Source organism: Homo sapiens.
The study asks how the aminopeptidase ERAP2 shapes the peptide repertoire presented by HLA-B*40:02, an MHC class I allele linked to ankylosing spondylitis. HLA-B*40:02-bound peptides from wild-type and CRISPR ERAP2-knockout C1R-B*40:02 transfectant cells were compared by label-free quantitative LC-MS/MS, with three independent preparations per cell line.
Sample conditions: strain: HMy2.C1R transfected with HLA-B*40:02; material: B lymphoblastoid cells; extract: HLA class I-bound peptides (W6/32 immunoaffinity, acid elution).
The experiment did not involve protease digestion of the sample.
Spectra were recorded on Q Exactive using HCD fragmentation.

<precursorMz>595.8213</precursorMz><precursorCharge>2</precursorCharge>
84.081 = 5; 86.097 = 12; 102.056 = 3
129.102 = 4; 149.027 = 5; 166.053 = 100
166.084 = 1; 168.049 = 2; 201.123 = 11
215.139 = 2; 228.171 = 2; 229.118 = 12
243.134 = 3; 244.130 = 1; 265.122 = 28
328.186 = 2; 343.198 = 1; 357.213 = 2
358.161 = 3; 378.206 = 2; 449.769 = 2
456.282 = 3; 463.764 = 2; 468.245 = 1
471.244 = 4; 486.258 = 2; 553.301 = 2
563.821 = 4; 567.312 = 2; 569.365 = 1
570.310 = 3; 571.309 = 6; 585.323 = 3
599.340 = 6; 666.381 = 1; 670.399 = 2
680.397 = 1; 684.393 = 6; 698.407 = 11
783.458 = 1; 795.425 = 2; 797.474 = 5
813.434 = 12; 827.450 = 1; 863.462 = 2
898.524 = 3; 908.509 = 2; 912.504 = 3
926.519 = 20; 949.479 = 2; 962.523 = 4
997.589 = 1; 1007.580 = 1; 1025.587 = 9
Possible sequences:
1. VEVKDIELVM[Oxidation], probability 99%
Formula: C52H91N11O18S; Precursor mass error: +1.4 ppm; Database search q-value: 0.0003; From protein: Nascent polypeptide-associated complex subunit alpha (NACA, Q13765); Location: 176-185; Residues the ladder does not order: V1-E2
Peak labels: {"166.053": "y1", "265.122": "y2", "378.206": "y3", "863.462": "y7", "962.523": "y8", "229.118": "b2", "328.186": "b3", "456.282": "b4", "571.309": "b5", "684.393": "b6", "813.434": "b7", "926.519": "b8", "463.764": "b8^2", "1025.587": "b9", "553.301": "b5-18", "666.381": "b6-18", "795.425": "b7-18", "908.509": "b8-18", "1007.580": "b9-18", "201.123": "a2", "898.524": "a8", "997.589": "a9", "563.821": "parent-64^2", "215.139": "int IE-28", "228.171": "int VK", "243.134": "int IE", "244.130": "int KD", "343.198": "int VKD", "357.213": "int EVK", "358.161": "int DIE", "471.244": "int DIEL", "486.258": "int KDIE", "84.081": "imm. K-17", "86.097": "imm. L/I", "102.056": "imm. E"}